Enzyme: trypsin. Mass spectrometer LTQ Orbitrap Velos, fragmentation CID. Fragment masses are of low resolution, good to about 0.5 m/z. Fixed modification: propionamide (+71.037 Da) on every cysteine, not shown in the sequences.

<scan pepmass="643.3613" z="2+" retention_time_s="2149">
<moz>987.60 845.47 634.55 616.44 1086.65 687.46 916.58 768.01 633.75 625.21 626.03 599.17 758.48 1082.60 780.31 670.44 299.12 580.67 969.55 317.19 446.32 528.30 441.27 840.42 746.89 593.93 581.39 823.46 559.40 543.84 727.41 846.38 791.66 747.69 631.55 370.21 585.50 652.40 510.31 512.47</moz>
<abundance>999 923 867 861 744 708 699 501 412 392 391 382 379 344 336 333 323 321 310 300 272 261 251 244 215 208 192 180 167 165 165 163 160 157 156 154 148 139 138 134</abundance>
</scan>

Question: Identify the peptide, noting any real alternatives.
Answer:
* AQVAASAAGLELGK, 99%

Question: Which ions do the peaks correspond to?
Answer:
299.12 → b3
317.19 → y3
370.21 → b4
441.27 → b5
446.32 → y4
510.31 → b6-H2O
528.30 → b6
543.84 → y12²⁺
559.40 → y5
581.39 → b7-H2O
616.44 → y6
634.55 → precursor-H2O²⁺
652.40 → b8-H2O
670.44 → b8
687.46 → y7
727.41 → b9
758.48 → y8
823.46 → b10-NH3
840.42 → b10
845.47 → y9
846.38 → y9 M+1
916.58 → y10
969.55 → b11
987.60 → y11
1082.60 → b12
1086.65 → y12

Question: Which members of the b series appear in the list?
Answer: b3, b4, b5, b6, b8, b9, b10, b11 and b12.

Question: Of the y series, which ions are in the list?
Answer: y3, y4, y5, y6, y7, y8, y9, y10, y11 and y12.